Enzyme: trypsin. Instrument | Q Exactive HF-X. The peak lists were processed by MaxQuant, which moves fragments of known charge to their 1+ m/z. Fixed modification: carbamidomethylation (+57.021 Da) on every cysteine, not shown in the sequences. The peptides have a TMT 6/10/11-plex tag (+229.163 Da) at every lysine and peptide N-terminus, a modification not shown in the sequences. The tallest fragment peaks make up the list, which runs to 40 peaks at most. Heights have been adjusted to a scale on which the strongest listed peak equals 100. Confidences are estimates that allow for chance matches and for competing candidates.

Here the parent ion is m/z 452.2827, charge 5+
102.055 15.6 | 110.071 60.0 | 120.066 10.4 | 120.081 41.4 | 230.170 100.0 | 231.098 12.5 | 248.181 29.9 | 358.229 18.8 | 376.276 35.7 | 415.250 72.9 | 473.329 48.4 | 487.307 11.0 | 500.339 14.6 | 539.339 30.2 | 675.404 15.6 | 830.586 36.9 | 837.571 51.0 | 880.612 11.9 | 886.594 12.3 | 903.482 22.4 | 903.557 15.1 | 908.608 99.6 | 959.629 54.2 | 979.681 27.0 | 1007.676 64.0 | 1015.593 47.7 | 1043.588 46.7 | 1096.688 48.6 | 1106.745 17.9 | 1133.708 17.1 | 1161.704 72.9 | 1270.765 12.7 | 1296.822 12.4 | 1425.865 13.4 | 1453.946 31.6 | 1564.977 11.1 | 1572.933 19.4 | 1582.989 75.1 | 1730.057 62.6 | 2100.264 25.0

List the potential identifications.
* QGLFEKHEKPK: 0.99

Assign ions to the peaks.
230.170 → intact tag
1582.989 → y7+
1161.704 → b6+
415.250 → b2+
1730.057 → y8+
110.071 → imm. H
959.629 → y4+
1096.688 → y5+
473.329 → y2+
120.081 → imm. F
830.586 → y3+
376.276 → y1+
1453.946 → y6+
358.229 → b1+
1133.708 → a6+
102.055 → imm. E
675.404 → b4+
500.339 → a3+
1564.977 → y7-H2O+
487.307 → internal-EK